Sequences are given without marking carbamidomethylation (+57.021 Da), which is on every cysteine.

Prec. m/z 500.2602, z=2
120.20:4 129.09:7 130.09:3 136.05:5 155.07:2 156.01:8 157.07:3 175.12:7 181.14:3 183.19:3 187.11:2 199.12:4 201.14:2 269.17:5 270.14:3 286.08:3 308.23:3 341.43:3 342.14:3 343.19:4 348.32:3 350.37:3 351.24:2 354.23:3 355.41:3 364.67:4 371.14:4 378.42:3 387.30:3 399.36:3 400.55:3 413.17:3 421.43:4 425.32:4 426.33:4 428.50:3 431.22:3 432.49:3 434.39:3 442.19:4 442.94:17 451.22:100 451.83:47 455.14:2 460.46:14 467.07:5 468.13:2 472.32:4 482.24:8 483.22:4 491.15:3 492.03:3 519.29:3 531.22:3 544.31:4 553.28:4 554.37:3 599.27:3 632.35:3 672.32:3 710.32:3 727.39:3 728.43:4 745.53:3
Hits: {"RLLS(ph)FQR": "firm"}
Mods: phosphorylation on S4
Chemical formula: C41H71N14O13P
Calculated mass: 998.5063 Da
Mass error: -0.4 ppm
Neutral mass: 998.506 Da
Stretches of unproven order: R1-Q6
Assigned peaks: 175.12 = y1; 519.29 = y4-H3PO4; 632.35 = y5-H3PO4; 745.53 = y6-H3PO4; 727.39 = b6-H3PO4; 129.09 = a1; 451.22 = p-H3PO4^2; 120.20 = imm(F)

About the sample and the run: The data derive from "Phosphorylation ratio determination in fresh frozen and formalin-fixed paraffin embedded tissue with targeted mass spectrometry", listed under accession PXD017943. Derived from Homo sapiens. Conditions of this sample: material: fresh frozen brain tissue; clinical group: normal brain. Instrument: Orbitrap Fusion Lumos. Fragments were measured at unit resolution, so match them within 0.5 m/z.